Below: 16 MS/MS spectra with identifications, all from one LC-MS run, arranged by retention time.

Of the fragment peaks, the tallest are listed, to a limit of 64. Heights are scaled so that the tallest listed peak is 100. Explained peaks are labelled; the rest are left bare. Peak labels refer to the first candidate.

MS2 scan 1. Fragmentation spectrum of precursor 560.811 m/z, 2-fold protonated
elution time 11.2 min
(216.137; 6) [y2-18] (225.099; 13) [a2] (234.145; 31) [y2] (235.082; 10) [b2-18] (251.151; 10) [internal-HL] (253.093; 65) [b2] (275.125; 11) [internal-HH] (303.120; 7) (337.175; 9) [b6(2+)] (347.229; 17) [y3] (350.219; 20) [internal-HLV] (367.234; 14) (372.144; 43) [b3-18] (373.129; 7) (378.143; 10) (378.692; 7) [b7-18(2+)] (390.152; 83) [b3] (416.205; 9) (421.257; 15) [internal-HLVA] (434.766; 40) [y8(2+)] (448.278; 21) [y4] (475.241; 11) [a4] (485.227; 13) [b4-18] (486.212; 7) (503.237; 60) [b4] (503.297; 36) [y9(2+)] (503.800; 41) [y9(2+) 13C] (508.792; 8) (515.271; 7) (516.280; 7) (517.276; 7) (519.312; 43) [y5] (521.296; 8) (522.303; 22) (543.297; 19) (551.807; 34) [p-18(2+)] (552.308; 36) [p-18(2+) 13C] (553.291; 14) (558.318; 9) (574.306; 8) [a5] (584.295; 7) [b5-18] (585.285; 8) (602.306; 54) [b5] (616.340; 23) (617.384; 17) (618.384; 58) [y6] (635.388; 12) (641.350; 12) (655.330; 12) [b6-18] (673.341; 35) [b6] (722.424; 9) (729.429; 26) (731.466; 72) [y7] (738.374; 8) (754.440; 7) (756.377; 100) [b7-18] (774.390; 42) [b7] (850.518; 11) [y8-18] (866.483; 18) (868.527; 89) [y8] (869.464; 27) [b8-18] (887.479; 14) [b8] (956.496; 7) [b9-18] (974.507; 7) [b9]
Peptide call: DHHLVATISK
Match confidence: very high, 99%
Intensity explained: 80% | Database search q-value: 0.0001 | Stretches of unproven order: none

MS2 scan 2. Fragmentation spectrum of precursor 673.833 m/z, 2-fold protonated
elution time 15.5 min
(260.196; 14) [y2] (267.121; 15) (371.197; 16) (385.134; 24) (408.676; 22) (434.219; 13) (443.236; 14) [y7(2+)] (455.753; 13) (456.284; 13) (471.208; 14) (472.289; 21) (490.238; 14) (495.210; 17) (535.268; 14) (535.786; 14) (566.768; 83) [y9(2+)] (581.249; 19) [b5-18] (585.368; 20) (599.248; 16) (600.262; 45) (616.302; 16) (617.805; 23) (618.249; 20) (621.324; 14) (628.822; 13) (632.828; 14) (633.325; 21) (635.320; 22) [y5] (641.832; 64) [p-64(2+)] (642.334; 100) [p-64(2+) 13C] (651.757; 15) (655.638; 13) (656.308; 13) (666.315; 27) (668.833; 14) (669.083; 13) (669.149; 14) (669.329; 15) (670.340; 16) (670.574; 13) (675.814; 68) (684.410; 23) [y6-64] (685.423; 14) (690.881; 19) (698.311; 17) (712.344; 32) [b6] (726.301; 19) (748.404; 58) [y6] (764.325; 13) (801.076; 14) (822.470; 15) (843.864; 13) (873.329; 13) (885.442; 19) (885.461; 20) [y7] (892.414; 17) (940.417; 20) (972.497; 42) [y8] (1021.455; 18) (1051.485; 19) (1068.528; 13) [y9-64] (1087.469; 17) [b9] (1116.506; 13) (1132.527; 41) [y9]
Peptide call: TIC[Carbamidomethyl]SHINNM[Oxidation]IK
Match confidence: very high, 99%
Intensity explained: 39% | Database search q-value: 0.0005 | Stretches of unproven order: T1-I2, N7-M9, I10-K11

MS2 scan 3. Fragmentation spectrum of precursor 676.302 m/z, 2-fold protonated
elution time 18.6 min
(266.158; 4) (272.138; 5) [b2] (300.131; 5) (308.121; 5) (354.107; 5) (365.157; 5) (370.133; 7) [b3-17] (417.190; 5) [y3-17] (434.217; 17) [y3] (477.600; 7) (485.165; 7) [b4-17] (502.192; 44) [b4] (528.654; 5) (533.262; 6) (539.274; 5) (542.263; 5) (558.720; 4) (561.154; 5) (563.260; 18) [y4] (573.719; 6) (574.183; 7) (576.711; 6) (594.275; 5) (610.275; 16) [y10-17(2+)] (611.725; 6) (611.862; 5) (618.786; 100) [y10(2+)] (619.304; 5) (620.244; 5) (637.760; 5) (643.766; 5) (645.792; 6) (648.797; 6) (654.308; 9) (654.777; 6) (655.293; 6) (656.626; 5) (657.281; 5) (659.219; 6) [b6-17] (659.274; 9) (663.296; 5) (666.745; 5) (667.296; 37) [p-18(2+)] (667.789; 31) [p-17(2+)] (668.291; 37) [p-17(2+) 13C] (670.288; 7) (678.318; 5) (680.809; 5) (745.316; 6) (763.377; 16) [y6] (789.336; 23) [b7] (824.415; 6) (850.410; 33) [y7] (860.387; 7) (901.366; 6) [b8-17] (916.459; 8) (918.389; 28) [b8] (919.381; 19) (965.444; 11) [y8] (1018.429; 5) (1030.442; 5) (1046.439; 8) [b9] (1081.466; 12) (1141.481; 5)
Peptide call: DRDDSSIEQMR
Match confidence: very high, 99%
Intensity explained: 63% | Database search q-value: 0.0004 | From protein: Double-strand-break repair protein rad21 (EDS130_LOCUS35391, A0A815K8Q5) | Stretches of unproven order: S6-I7, M10-R11

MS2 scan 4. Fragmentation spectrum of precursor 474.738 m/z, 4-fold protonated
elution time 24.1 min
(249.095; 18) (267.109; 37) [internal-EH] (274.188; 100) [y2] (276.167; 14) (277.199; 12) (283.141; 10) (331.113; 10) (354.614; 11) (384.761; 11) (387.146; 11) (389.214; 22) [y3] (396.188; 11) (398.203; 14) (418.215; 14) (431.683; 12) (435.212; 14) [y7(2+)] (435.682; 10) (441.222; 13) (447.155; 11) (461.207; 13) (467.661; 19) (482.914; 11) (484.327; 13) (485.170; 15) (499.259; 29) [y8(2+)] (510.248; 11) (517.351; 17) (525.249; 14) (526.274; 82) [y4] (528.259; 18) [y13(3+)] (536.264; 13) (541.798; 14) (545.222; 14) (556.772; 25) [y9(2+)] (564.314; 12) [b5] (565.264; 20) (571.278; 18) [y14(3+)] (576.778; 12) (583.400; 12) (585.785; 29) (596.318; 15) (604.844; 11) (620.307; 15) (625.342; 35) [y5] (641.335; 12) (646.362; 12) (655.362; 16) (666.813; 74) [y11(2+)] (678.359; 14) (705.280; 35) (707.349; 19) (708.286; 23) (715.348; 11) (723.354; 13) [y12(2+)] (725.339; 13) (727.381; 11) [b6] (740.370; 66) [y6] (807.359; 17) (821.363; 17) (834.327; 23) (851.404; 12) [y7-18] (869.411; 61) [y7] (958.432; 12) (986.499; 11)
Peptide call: AIEHLYGDKEDVHDVR
Match confidence: very high, 99%
Intensity explained: 48% | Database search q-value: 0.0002 | Stretches of unproven order: A1-I2, V15-R16

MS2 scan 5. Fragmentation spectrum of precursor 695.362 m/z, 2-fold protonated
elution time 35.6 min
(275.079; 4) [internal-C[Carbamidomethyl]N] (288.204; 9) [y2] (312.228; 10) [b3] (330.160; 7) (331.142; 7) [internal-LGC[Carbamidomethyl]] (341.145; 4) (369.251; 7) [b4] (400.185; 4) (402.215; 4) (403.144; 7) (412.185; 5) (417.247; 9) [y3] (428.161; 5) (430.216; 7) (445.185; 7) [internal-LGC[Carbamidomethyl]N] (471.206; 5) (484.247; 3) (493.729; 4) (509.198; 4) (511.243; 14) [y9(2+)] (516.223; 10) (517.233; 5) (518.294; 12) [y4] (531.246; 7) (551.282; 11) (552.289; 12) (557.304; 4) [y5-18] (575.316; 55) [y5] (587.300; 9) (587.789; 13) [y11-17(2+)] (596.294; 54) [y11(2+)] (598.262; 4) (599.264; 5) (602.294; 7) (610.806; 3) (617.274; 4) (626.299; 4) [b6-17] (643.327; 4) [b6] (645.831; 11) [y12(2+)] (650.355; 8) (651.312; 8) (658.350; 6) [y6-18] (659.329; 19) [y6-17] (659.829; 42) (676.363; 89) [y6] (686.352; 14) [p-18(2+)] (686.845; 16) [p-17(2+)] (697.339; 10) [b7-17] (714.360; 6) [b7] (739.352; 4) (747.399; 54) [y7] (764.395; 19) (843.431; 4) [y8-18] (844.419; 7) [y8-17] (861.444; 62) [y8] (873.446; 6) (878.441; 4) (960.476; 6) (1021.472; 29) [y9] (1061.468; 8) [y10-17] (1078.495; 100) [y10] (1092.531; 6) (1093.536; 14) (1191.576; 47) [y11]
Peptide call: VVLGC[Carbamidomethyl]NATGTELR
Match confidence: very high, 99%
Intensity explained: 73% | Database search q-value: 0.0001 | Stretches of unproven order: L12-R13

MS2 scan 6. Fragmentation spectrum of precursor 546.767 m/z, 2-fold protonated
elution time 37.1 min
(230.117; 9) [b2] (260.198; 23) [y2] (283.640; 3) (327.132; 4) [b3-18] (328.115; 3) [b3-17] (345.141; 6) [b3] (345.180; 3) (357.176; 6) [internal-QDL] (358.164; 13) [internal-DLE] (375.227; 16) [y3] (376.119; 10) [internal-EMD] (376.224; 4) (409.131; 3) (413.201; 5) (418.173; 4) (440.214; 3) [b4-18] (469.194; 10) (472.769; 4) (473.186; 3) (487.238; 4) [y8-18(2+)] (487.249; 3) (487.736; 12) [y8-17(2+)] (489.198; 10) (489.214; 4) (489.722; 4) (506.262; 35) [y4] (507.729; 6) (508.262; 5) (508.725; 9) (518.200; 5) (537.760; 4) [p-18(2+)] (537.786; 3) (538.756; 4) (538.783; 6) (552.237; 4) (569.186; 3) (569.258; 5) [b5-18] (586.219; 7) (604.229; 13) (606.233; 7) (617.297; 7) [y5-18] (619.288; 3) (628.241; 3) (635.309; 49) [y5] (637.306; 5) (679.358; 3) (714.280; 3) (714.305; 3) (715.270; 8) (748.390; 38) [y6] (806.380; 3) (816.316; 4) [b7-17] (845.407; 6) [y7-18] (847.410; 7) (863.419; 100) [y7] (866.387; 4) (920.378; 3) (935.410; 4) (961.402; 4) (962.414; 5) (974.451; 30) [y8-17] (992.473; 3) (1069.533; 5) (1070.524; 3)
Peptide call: TQDLEMDLK
Match confidence: very high, 99%
Intensity explained: 66% | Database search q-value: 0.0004 | Stretches of unproven order: T1-Q2, L8-K9

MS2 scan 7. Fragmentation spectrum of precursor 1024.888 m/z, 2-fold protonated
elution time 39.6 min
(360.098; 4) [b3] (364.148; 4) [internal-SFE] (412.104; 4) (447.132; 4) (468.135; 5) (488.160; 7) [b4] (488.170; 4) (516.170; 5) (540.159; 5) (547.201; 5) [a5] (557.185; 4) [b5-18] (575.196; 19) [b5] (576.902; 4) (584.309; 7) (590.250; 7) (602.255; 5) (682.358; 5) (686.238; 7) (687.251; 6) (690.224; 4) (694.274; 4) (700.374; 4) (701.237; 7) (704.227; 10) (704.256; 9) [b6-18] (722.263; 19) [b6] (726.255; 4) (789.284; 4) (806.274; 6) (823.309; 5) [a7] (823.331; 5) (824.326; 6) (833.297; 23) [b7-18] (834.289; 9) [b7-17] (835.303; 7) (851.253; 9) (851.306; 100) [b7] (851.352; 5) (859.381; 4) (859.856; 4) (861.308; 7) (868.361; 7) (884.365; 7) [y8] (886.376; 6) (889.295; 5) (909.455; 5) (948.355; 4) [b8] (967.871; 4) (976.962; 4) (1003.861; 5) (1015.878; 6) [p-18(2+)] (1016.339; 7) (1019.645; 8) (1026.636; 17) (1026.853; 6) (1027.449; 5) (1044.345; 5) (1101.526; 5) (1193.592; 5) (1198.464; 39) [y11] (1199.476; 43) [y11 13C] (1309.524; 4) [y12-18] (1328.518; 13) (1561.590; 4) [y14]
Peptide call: DDEQSFEPGC[Carbamidomethyl]SDADGEYK
Match confidence: high, 90%
Intensity explained: 54% | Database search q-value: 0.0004 | Stretches of unproven order: D1-E3, G9-C10, S11-K18

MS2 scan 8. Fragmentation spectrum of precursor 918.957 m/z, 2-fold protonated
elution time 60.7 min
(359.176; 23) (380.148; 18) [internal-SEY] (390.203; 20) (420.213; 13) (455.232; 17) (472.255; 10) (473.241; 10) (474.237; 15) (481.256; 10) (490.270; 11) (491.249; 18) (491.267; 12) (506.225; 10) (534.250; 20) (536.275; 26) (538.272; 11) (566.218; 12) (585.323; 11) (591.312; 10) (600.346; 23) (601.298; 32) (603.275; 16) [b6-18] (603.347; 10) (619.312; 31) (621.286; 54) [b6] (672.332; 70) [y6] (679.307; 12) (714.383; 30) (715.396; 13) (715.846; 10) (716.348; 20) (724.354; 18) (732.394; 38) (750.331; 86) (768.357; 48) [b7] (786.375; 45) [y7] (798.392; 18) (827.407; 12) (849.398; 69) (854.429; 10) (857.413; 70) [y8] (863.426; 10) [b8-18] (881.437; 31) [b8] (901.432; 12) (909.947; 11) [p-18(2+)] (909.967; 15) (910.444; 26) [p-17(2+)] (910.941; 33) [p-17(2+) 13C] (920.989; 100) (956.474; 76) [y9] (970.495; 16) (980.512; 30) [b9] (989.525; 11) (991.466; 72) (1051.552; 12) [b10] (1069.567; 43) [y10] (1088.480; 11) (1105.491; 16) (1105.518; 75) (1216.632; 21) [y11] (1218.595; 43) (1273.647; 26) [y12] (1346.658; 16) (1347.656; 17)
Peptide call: LASEYGFIVANPDTSPR
Match confidence: high, 90%
Intensity explained: 37% | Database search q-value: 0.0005 | Stretches of unproven order: L1-Y5, P12-R17

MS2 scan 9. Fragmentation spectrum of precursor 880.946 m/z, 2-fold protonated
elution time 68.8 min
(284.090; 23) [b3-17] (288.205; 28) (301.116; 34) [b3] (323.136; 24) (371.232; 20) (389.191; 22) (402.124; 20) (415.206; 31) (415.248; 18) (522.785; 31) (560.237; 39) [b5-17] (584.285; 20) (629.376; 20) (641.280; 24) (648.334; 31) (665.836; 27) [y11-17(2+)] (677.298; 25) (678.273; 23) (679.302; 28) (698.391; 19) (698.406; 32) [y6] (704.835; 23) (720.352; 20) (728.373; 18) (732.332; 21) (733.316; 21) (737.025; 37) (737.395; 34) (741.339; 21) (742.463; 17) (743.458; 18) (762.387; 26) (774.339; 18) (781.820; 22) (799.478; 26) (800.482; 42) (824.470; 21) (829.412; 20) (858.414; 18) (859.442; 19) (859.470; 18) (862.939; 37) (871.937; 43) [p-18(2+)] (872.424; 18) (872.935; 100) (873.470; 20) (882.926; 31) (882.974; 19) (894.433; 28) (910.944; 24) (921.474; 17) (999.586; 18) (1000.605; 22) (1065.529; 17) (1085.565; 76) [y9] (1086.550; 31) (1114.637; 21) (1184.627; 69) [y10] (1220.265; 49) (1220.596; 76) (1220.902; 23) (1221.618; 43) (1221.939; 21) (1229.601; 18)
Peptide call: QGDIYVNIC[Carbamidomethyl]LLGMHK
Match confidence: high, 90%
Intensity explained: 19% | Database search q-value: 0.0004 | Stretches of unproven order: Q1-D3, I4-Y5, N7-C9, L10-K15

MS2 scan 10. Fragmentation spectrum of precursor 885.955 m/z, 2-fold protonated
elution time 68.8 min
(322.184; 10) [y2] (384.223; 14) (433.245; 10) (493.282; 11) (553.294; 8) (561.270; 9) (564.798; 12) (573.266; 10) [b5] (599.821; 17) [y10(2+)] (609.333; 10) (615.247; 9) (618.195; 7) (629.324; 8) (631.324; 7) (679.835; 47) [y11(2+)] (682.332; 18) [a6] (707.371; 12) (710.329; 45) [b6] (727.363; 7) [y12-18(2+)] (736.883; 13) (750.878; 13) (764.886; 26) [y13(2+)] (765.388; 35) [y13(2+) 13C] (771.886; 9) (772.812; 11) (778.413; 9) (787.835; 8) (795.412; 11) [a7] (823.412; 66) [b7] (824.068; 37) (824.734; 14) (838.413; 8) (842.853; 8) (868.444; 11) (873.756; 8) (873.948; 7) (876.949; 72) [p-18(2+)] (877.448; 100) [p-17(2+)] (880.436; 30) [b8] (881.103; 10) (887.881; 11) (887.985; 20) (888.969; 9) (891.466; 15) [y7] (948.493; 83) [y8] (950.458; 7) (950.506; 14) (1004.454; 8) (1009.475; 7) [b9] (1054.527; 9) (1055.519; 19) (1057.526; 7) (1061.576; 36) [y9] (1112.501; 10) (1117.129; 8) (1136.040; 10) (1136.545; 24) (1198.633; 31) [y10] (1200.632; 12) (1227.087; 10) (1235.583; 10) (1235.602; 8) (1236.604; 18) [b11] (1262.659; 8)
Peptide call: ELGLC[Carbamidomethyl]HLGENINVFR
Match confidence: very high, 99%
Intensity explained: 58% | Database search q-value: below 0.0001 | Stretches of unproven order: E1-L2, G3-L4, N10-I11, N12-V13, F14-R15

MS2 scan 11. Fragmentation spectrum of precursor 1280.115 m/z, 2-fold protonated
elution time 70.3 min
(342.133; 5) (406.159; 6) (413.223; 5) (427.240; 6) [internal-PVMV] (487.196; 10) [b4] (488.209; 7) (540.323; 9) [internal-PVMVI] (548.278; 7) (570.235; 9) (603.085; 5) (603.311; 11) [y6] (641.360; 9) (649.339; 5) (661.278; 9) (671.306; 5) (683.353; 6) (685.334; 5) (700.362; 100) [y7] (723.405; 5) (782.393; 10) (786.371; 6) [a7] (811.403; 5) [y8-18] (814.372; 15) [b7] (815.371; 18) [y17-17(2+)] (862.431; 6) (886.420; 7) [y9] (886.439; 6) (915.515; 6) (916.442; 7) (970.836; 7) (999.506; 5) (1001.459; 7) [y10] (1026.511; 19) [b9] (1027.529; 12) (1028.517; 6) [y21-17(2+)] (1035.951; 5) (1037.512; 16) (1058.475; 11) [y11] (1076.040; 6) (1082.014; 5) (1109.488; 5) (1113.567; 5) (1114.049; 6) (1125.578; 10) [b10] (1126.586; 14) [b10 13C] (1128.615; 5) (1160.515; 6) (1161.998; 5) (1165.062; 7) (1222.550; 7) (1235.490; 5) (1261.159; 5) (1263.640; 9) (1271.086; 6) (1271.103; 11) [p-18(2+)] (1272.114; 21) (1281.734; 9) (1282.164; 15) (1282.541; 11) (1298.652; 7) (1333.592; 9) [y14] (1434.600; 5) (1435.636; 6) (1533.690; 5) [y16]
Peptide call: LEDEPVMVIVTSSTGDGEPPSNASK
Match confidence: high, 90%
Intensity explained: 46% | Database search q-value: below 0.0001 | Stretches of unproven order: L1-E4, P5-M7, V8-I9, S12-T14, G17-E18, P20-K25

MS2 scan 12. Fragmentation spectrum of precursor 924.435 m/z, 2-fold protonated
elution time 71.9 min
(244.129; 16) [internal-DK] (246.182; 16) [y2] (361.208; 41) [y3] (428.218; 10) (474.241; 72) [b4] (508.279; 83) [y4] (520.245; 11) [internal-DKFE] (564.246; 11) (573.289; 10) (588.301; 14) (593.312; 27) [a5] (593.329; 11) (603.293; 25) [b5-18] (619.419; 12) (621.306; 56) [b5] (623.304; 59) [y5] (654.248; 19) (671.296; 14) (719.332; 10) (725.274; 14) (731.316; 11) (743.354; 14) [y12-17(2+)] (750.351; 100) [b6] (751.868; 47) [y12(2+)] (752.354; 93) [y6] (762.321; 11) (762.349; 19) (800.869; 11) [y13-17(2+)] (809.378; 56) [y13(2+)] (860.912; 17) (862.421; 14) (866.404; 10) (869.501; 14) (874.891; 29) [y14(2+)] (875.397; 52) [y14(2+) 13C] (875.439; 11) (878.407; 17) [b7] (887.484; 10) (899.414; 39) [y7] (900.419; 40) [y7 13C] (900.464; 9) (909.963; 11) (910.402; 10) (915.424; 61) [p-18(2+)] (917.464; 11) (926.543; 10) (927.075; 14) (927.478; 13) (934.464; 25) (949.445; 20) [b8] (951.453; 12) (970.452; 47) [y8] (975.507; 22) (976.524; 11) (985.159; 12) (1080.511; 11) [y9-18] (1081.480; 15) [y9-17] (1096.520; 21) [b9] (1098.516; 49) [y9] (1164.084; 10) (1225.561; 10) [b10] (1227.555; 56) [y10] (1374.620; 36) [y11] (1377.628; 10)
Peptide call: VMDKFEQAFEDFDVK
Match confidence: very high, 99%
Intensity explained: 74% | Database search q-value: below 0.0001 | From protein: Uncharacterized protein (XAT740_LOCUS19827, A0A814R745) | Stretches of unproven order: V14-K15

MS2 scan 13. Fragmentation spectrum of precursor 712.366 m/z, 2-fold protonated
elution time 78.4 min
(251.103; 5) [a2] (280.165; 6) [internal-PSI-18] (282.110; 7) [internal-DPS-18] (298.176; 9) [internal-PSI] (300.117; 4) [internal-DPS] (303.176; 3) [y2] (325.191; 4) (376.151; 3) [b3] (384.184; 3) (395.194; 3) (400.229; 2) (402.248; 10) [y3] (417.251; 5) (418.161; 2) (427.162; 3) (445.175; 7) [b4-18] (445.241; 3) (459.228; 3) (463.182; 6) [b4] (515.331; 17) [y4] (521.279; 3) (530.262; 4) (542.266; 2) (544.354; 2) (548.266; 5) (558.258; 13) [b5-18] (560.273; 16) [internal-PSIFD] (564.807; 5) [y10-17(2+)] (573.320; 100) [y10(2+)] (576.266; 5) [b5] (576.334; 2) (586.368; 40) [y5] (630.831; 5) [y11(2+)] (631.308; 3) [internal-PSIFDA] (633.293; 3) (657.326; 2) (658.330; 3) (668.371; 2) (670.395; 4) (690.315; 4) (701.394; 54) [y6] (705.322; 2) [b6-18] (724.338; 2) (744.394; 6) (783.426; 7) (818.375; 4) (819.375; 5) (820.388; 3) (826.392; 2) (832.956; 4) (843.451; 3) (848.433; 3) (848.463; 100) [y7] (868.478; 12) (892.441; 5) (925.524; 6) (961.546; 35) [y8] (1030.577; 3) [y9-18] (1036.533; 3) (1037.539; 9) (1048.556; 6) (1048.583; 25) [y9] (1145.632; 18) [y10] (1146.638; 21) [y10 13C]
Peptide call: YDPSIFDALVQR
Match confidence: very high, 99%
Intensity explained: 78% | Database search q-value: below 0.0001 | Stretches of unproven order: Q11-R12

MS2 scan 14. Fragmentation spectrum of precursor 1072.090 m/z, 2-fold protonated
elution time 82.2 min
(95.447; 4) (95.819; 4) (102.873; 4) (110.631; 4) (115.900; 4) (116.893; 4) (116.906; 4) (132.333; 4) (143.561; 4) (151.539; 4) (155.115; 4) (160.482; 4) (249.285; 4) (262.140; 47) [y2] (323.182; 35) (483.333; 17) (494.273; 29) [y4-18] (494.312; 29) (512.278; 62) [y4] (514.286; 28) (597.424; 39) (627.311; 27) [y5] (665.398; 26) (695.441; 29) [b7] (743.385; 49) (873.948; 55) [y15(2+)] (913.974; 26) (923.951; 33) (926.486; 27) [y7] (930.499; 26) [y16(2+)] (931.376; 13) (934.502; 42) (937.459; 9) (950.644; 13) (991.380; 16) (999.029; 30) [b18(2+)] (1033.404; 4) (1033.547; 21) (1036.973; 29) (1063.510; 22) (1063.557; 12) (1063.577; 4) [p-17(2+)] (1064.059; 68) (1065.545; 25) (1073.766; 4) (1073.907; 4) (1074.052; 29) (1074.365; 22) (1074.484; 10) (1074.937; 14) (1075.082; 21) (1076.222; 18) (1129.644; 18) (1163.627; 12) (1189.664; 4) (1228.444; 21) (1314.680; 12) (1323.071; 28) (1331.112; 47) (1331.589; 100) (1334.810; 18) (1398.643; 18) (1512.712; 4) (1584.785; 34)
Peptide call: LGLLNIATQGVHLWDLHDK
Match confidence: high, 90%
Intensity explained: 24% | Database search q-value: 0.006 | Stretches of unproven order: L1-L3, N5-A7, T8-H12, L13-W14, L16-H17

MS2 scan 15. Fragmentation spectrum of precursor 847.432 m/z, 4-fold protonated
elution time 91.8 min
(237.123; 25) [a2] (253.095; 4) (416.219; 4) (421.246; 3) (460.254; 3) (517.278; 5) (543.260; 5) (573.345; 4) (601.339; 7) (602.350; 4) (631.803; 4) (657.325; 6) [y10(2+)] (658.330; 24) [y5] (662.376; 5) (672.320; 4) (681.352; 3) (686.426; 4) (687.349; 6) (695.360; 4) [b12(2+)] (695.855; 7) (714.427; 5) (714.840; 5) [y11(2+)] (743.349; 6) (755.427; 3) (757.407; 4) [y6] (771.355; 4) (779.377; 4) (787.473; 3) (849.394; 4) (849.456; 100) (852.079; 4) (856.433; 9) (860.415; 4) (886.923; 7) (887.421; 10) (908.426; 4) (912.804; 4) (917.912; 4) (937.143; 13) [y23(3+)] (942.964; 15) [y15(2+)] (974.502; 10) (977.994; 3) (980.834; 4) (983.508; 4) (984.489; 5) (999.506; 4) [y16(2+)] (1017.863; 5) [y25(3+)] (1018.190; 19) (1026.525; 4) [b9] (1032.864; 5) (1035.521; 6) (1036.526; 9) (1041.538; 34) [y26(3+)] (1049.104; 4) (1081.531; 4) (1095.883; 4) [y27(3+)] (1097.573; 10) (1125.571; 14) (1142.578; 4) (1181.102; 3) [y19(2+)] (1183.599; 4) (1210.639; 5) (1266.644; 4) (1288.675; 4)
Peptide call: TYAIEPHTLISYLLTLEDHYQQVPYHNK
Match confidence: high, 90%
Intensity explained: 29% | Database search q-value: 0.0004 | Stretches of unproven order: I4-E5, P6-L9, I10-Y12, L14-E17, H19-Q22, P24-K28

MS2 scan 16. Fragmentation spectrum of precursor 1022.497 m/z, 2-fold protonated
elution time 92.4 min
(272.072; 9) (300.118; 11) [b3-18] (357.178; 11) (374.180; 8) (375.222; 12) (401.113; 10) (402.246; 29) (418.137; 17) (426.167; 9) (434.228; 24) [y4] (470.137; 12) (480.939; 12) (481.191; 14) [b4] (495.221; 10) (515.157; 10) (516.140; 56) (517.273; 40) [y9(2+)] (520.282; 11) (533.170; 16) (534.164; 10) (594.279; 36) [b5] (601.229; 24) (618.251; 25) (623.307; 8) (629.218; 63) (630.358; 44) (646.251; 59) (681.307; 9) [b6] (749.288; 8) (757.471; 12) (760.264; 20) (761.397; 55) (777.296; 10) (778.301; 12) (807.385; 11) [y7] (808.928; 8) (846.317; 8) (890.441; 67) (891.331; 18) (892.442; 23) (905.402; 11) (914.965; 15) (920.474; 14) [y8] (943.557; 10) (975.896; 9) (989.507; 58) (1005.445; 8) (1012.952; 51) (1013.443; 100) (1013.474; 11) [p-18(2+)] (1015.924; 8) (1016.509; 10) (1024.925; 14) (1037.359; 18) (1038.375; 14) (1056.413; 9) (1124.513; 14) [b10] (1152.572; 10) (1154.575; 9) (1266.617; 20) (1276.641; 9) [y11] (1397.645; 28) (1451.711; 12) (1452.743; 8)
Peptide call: DTTYLSSDQIIEMIEASK
Match confidence: high, 90%
Intensity explained: 15% | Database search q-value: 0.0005 | Stretches of unproven order: D1-Y4, D8-Q9, E12-I14, E15-K18
Likely interfering peptide: QC[Carbamidomethyl]EDIMNYVEMIDNLR/2 at m/z 1021.96, with 402.246 (y3); 418.137 (b3); 630.358 (y5); 646.251 (b5); 761.397 (y6); 890.441 (y7); 891.331 (b7); 989.507 (y8); 1152.572 (y9); 1266.617 (y10); 1397.645 (y11)

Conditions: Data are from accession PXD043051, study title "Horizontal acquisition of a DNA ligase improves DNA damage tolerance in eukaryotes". Organism: Adineta vaga. Bdelloid rotifer Adineta vaga was exposed to X-ray radiation and its soluble proteome was compared with non-irradiated animals at several times after irradiation. The aim was to find proteins induced by ionizing radiation, such as a horizontally acquired DNA ligase. Recorded for this sample: material: whole animal soluble protein extract. Digestion protease: trypsin. Data acquired on timsTOF Pro.